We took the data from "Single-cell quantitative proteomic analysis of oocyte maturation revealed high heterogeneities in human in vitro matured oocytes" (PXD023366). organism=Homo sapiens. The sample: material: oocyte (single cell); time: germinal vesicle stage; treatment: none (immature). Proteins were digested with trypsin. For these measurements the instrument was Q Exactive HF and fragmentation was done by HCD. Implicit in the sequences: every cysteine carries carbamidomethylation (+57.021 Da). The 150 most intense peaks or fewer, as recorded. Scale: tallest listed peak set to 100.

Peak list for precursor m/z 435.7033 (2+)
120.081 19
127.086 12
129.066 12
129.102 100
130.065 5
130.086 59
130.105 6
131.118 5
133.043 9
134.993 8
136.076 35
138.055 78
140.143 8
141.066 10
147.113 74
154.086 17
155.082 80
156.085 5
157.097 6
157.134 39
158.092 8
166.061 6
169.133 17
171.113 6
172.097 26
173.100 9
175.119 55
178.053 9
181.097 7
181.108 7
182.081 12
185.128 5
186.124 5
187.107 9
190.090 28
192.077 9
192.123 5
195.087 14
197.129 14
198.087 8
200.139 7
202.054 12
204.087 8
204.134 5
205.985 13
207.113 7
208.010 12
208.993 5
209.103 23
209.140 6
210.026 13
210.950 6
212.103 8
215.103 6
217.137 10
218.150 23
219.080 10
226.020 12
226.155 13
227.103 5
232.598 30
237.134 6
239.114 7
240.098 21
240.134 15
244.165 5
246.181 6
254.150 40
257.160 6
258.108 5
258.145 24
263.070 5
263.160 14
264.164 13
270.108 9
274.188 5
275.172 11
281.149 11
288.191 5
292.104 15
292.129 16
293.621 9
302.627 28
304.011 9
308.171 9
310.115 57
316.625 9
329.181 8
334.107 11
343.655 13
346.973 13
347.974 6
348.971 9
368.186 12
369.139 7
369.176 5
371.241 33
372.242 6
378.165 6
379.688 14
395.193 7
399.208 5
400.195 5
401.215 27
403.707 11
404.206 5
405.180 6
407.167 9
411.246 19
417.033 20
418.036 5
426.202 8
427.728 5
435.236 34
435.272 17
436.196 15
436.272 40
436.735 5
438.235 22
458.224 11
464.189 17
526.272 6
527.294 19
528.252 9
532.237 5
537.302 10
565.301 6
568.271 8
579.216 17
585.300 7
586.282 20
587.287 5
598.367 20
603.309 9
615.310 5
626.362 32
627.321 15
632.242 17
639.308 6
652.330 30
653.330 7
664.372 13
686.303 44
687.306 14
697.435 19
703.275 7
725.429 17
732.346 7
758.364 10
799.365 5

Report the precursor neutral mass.
869.392 Da, where the mass equals 2 times (m/z − 1.00728).

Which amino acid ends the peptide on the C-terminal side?
Lysine, K.

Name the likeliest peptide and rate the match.
AM[Oxidation]DVYQK (90%)

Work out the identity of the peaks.
129.10 y1-H2O, 130.09 y1-NH3, 130.11 y1-H2O isotope, 136.08 imm. Y, 147.11 y1, 155.08 b2-CH4SO, 156.09 b2-CH4SO isotope, 219.08 b2, 257.16 y2-H2O, 258.15 y2-NH3, 270.11 b3-CH4SO, 275.17 y2, 334.11 b3, 369.18 b4-CH4SO, 403.71 precursor-CH4SO++, 404.21 precursor-CH4SO++ isotope, 438.24 y3, 532.24 b5-CH4SO, 537.30 y4, 652.33 y5, 653.33 y5 isotope, 799.37 y6